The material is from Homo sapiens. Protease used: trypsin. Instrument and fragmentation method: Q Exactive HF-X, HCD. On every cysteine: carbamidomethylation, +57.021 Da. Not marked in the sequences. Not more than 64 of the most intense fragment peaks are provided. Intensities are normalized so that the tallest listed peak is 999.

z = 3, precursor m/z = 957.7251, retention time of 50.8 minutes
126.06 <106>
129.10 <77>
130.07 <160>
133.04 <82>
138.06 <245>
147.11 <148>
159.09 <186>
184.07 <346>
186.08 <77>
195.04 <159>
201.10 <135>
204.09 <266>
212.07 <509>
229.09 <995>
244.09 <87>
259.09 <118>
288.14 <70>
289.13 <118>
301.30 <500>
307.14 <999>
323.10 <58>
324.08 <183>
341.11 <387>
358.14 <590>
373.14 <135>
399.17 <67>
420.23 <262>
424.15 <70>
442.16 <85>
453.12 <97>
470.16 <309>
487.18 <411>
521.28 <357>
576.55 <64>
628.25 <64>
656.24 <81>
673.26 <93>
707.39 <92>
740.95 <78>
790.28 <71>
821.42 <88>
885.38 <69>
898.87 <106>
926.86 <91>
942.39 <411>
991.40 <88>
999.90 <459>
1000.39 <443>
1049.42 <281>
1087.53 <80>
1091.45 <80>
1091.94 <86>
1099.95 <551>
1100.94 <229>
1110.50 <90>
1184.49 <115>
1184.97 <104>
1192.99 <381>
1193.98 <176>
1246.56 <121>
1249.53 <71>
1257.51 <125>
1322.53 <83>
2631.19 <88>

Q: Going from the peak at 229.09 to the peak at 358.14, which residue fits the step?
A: The gap amounts to 129.05; the matching residue is glutamate (E) at residue mass 129.04.

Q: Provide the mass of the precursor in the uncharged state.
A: Subtract 1.00728 from the m/z and multiply the result by 3: 2870.153 Da.

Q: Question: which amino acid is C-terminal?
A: Residue: lysine (K).

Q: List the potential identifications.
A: NNEEWTVDSCTECHCQNSVTICK - 0.99

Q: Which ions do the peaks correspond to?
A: 129.10 -> y1-18 | 133.04 -> Imm-C(cam) | 147.11 -> y1 | 159.09 -> Imm-W | 201.10 -> a2 | 212.07 -> b2-17 | 229.09 -> b2 | 244.09 -> int NE | 259.09 -> int EE | 288.14 -> int WT | 289.13 -> y2-18 | 307.14 -> y2 | 341.11 -> b3-17 | 358.14 -> b3 | 373.14 -> int NEE | 420.23 -> y3 | 470.16 -> b4-17 | 487.18 -> b4 | 521.28 -> y4 | 656.24 -> b5-17 | 673.26 -> b5 | 707.39 -> y6 | 821.42 -> y7 | 898.87 -> y14^2+ | 942.39 -> y15^2+ | 999.90 -> y16^2+ | 1049.42 -> y17^2+ | 1091.45 -> y18-17^2+ | 1099.95 -> y18^2+ | 1184.49 -> y19-17^2+ | 1192.99 -> y19^2+ | 1246.56 -> y10 | 1257.51 -> y20^2+

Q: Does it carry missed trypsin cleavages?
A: None were missed.

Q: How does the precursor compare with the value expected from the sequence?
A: Taking 957.7194 as the calculated m/z, the error equals +5.9 ppm.

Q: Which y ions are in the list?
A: y1, y2, y3, y4, y6, y7, y10, y14, y15, y16, y17, y18, y19 and y20.

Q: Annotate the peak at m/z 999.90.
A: The ion y16^2+ accounts for m/z 999.90: the last 16 residues (DSCTECHCQNSVTICK), charge 2+.